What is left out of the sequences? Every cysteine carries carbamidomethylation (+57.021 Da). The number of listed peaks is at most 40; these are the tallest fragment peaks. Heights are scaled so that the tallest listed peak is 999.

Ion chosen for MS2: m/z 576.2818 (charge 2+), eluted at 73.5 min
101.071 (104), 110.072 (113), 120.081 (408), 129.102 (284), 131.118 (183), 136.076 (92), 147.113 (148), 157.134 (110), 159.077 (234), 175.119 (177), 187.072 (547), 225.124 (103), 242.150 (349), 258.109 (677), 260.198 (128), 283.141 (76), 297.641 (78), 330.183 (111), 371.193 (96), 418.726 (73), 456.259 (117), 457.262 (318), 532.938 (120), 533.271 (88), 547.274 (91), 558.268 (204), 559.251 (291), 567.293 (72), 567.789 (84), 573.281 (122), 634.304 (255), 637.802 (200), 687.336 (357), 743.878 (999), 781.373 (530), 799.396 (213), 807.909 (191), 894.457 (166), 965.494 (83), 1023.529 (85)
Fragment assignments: 147.113 is y1 +K | 260.198 is y2 +L | 547.274 is y5 +GDD | 634.304 is y6 +S | 781.373 is y7 +F | 894.457 is y8 +L | 965.494 is y9 +A | 187.072 is b2 +DA | 258.109 is b3 +A | 371.193 is b4 +L | 129.102 is y1-H2O | 159.077 is a2 | 120.081 is F immonium
Top candidate: DAALFSGDDLK (confidence 99%)
Mods: none | Formula: C50H78N12O19 | Monoisotopic mass: 1150.5506 Da | Matched intensity: 42% | Cleavages seen: 7 of 10 | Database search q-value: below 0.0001 | Neutral mass: 1150.549 Da | Residues the ladder does not order: D1-A2, G7-D9

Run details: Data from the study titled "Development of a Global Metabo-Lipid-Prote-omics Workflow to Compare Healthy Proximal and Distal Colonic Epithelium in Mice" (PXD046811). The sample was taken from Mus musculus. Experimental condition: genotype: wild type; health: healthy. The proteins were cleaved with trypsin. MS2 spectra: HCD, acquired on Q Exactive HF-X.